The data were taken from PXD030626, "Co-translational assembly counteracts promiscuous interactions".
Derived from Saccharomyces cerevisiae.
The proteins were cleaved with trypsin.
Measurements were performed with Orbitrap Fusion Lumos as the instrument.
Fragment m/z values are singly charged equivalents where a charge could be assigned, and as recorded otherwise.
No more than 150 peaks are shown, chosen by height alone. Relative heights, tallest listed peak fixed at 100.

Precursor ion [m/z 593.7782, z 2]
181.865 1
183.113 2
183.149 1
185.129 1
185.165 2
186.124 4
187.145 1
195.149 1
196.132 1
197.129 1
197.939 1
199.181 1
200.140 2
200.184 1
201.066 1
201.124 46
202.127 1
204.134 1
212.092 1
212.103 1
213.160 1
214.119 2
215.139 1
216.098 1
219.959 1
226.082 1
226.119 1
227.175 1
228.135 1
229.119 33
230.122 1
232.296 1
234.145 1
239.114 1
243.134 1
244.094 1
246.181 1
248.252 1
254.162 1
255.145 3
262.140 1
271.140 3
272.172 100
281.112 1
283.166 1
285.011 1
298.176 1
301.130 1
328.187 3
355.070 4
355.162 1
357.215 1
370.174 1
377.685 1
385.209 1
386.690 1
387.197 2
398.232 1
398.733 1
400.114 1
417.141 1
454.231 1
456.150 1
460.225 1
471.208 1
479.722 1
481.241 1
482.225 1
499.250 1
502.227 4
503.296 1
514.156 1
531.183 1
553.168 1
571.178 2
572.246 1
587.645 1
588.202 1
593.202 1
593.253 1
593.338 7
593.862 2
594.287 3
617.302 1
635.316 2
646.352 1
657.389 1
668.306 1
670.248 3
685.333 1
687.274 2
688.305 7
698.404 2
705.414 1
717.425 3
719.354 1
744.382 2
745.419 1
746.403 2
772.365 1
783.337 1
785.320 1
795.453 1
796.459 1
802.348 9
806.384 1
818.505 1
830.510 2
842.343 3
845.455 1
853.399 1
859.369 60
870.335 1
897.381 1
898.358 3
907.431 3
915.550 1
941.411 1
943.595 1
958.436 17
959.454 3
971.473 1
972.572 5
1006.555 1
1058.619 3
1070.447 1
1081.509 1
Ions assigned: 272.172 y2; 387.197 y3; 502.227 y4; 688.305 y5; 802.348 y6; 859.369 y7; 958.436 y8; 479.722 y8++; 229.119 b2; 328.187 b3; 385.209 b4; 499.250 b5; 685.333 b6; 254.162 y2-H2O; 255.145 y2-NH3; 370.174 y3-NH3; 785.320 y6-NH3; 842.343 y7-NH3; 941.411 y8-NH3; 471.208 y8-NH3++; 481.241 b5-H2O; 482.225 b5-NH3; 668.306 b6-NH3; 783.337 b7-NH3; 897.381 b8-H2O; 898.358 b8-NH3; 201.124 a2; 357.215 a4; 185.165 int(LV-CO); 213.160 int(LV); 271.140 int(VGN); 301.130 int(NW); 417.141 int(WDD); 531.183 int(NWDD); 202.127 a2 13C; 230.122 b2 13C
Best candidate: DLVGNWDDPR
Estimated confidence: almost certain, 99%
Other candidates: -
Modified residues: none
Precursor mass error: +0.3 ppm
Explained intensity: 75%
Bond coverage: 7 of 9
Measured neutral mass: 1185.542 Da